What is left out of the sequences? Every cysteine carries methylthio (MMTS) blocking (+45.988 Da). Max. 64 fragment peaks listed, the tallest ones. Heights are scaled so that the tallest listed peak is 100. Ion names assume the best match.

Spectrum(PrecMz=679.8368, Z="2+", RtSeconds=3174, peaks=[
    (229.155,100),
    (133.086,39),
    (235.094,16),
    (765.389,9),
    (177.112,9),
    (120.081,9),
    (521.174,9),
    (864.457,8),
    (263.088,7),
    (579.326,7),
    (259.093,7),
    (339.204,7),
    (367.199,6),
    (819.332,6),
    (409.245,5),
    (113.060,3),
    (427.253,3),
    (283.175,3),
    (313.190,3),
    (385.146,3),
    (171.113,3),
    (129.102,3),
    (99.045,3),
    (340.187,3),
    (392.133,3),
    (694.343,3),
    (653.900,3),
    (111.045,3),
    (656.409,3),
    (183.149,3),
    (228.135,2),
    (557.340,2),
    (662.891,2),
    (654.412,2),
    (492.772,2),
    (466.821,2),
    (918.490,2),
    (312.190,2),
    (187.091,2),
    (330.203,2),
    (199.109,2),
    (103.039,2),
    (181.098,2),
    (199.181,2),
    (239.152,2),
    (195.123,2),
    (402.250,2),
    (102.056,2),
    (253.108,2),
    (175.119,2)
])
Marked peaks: y2 (229.16), y3 (330.20), y4 (427.25), b2 (263.09), b3 (392.13), b4 (521.17), b7 (819.33), y3-H2O (312.19), y4-H2O (409.25), a2 (235.09), internal PT-CO (171.11), internal PT-H2O (181.10), internal PT (199.11), internal VQ (228.14), internal EE (259.09), immonium E (102.06)
Assignment: CLEEVQALPTPL, highly likely
Precursor mass error: -2.3 ppm | Explained intensity: 52% | Source protein: H/ACA ribonucleoprotein complex subunit 2 (Nhp2, Q9CRB2) | Taxon: Mus musculus | Precursor neutral mass: 1357.659 Da | Stretches of unproven order: C1-L2, V5-A7, P11-L12

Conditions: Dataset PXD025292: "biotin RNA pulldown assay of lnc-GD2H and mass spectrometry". Sample source (organism): Mus musculus. Biotinylated lnc-GD2H RNA pulldown from C2C12 protein extract with streptavidin magnetic beads; SDS-PAGE, Coomassie-stained differential band excised, in-gel digestion; LC-MS/MS on Q Exactive; UniProt search. Recorded for this sample: strain: C2C12; material: myoblast cell protein extract; treatment: biotinylated lnc-GD2H RNA pulldown; extract: streptavidin RNA pulldown, excised gel band. The peptides come from proteins digested with trypsin. The peptides were measured on Q Exactive.